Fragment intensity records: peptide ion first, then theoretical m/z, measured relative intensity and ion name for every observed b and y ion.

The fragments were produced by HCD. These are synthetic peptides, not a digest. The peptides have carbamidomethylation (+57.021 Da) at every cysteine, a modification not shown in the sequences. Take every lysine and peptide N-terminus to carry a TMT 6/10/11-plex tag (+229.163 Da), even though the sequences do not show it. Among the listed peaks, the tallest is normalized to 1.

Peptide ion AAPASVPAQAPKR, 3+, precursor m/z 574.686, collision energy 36
175.119 (0.56) <y1>
301.207 (0.63) <b1>
315.218 (0.07) <y3++>
350.737 (0.03) <y4++>
372.244 (0.69) <b2>
498.811 (0.73) <y7++>
540.334 (0.17) <b4>
548.345 (0.10) <y8++>
591.861 (0.14) <y9++>
627.366 (0.76) <b5>
629.430 (0.17) <y3>
675.906 (1.00) <y11++>
700.467 (0.07) <y4>
711.425 (0.36) <y12++>
726.435 (0.37) <b6>
828.525 (0.05) <y5>
894.525 (0.03) <b8>
899.562 (0.07) <y6>
996.615 (0.80) <y7>
1022.583 (0.05) <b9>

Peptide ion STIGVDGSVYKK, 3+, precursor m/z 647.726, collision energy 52
317.202 (1.00) <b1>
367.270 (0.01) <y2++>
376.276 (0.56) <y1>
418.250 (0.93) <b2>
448.802 (0.02) <y3++>
498.336 (0.01) <y4++>
531.334 (0.26) <b3>
570.363 (0.06) <y6++>
588.355 (0.49) <b4>
687.424 (0.09) <b5>
733.534 (0.04) <y2>
802.451 (0.17) <b6>
859.472 (0.08) <b7>
896.597 (0.05) <y3>
946.504 (0.08) <b8>
1045.573 (0.01) <b9>

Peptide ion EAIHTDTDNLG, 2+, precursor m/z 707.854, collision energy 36
189.123 (0.03) <y2>
359.213 (0.08) <b1>
391.224 (0.27) <b5++>
430.250 (0.36) <b2>
448.737 (0.74) <b6++>
499.261 (0.19) <b7++>
543.334 (0.82) <b3>
556.775 (1.00) <b8++>
613.796 (0.69) <b9++>
670.338 (0.10) <b10++>
680.393 (0.37) <b4>
781.441 (0.06) <b5>
872.374 (0.01) <y8>
896.468 (0.08) <b6>
1112.542 (0.02) <b8>
1226.585 (0.02) <b9>

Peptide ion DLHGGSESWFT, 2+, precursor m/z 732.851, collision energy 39
120.066 (0.06) <y1>
267.134 (0.19) <y2>
345.197 (0.99) <b1>
355.195 (1.00) <b5++>
398.711 (0.70) <b6++>
458.281 (0.89) <b2>
463.232 (0.58) <b7++>
506.749 (0.53) <b8++>
595.340 (0.54) <b3>
599.788 (0.02) <b9++>
652.362 (0.18) <b4>
709.383 (0.17) <b5>
796.415 (0.09) <b6>
925.458 (0.14) <b7>
1012.490 (0.09) <b8>

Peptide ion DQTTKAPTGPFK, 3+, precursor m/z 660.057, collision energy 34
310.702 (0.05) <y3++>
339.213 (0.01) <y4++>
345.197 (0.31) <b1>
376.276 (0.20) <y1>
438.263 (0.10) <y6++>
473.256 (0.09) <b2>
473.782 (0.02) <y7++>
516.808 (0.52) <b5++>
523.344 (0.04) <y2>
552.327 (1.00) <b6++>
574.303 (0.07) <b3>
600.853 (0.06) <b7++>
620.397 (0.24) <y3>
651.377 (0.30) <b8++>
652.411 (0.11) <y8++>
675.351 (0.05) <b4>
677.418 (0.33) <y4>
679.888 (0.23) <b9++>
702.934 (0.09) <y9++>
728.414 (0.01) <b10++>
753.458 (0.10) <y10++>
778.466 (0.09) <y5>
801.948 (0.05) <b11++>
817.488 (0.15) <y11++>
875.519 (0.56) <y6>
946.556 (0.12) <y7>
1032.609 (0.03) <b5>
1103.646 (0.05) <b6>

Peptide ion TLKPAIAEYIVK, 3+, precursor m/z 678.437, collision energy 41
331.218 (0.25) <b1>
376.276 (0.76) <y1>
401.284 (0.46) <b3++>
444.302 (0.24) <b2>
449.810 (0.06) <b4++>
475.344 (0.75) <y2>
485.328 (0.81) <b5++>
541.871 (0.48) <b6++>
577.389 (0.42) <b7++>
588.428 (0.37) <y3>
641.910 (1.00) <b8++>
723.442 (0.41) <b9++>
751.492 (0.31) <y4>
779.984 (0.09) <b10++>
795.505 (0.07) <y10++>
801.560 (0.22) <b3>
829.518 (0.02) <b11++>
852.047 (0.03) <y11++>
880.534 (0.19) <y5>
898.613 (0.04) <b4>
951.571 (0.27) <y6>
969.650 (0.08) <b5>
1064.655 (0.06) <y7>
1082.734 (0.06) <b6>
1135.692 (0.03) <y8>
1153.771 (0.04) <b7>
1232.745 (0.28) <y9>
1282.813 (0.07) <b8>
1445.877 (0.04) <b9>
1558.961 (0.02) <b10>

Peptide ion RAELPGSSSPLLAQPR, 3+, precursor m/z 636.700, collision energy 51
175.119 (0.42) <y1>
193.639 (0.31) <b1++>
229.158 (0.08) <b2++>
272.172 (0.55) <y2>
293.679 (1.00) <b3++>
350.221 (0.17) <b4++>
386.271 (0.31) <b1>
398.748 (0.22) <b5++>
400.230 (0.12) <y3>
427.258 (0.25) <b6++>
457.308 (0.12) <b2>
470.774 (0.15) <b7++>
471.267 (0.47) <y4>
514.290 (0.10) <b8++>
557.806 (0.07) <b9++>
584.352 (0.49) <y5>
586.351 (0.70) <b3>
606.333 (0.01) <b10++>
697.436 (0.31) <y6>
699.435 (0.20) <b4>
794.488 (0.25) <y7>
796.488 (0.02) <b5>
853.509 (0.09) <b6>
881.520 (0.05) <y8>
940.541 (0.05) <b7>
968.552 (0.03) <y9>
1027.573 (0.02) <b8>
1055.584 (0.01) <y10>
1112.606 (0.02) <y11>
1114.605 (0.02) <b9>
1209.659 (0.01) <y12>

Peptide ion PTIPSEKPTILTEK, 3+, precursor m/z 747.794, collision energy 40
327.223 (0.03) <b1>
376.276 (0.62) <y1>
428.271 (1.00) <b2>
505.318 (0.22) <y2>
541.355 (0.73) <b3>
606.366 (0.83) <y3>
654.900 (0.04) <b8++>
694.450 (0.17) <y8++>
705.424 (0.22) <b9++>
719.450 (0.49) <y4>
725.440 (0.06) <b5>
758.971 (0.03) <y9++>
761.966 (0.16) <b10++>
802.487 (0.08) <y10++>
818.508 (0.09) <b11++>
832.534 (0.16) <y5>
851.014 (0.79) <y11++>
854.482 (0.21) <b6>
869.032 (0.04) <b12++>
907.556 (0.09) <y12++>
933.582 (0.16) <y6>
958.079 (0.02) <y13++>
1030.635 (0.82) <y7>
1211.740 (0.04) <b7>
1701.020 (0.08) <y11>

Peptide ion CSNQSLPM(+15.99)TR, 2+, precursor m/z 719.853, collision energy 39
175.119 (0.70) <y1>
276.167 (0.30) <y2>
390.201 (0.50) <b1>
477.233 (0.20) <b2>
520.255 (0.10) <y4>
591.276 (0.30) <b3>
719.334 (0.50) <b4>
806.366 (1.00) <b5>
919.451 (1.00) <b6>

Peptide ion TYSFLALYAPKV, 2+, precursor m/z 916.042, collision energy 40
331.218 (0.33) <b1>
475.344 (0.07) <y2>
494.281 (0.24) <b2>
572.397 (1.00) <y3>
581.313 (0.31) <b3>
643.434 (0.33) <y4>
728.382 (0.49) <b4>
806.497 (0.16) <y5>
841.466 (0.45) <b5>
912.503 (0.64) <b6>
919.581 (0.07) <y6>
990.619 (0.06) <y7>
1025.587 (0.33) <b7>
1188.650 (0.07) <b8>
1259.687 (0.10) <b9>

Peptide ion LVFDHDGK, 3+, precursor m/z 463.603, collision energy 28
343.195 (0.67) <y4++>
343.254 (0.07) <b1>
376.276 (0.09) <y1>
400.709 (0.08) <y5++>
421.242 (0.53) <b5++>
433.297 (1.00) <y2>
442.323 (0.18) <b2>
474.243 (0.05) <y6++>
478.756 (0.85) <b6++>
507.266 (0.06) <b7++>
523.777 (0.04) <y7++>
548.324 (0.99) <y3>
589.391 (0.12) <b3>
685.383 (0.04) <y4>
704.418 (0.81) <b4>
800.410 (0.02) <y5>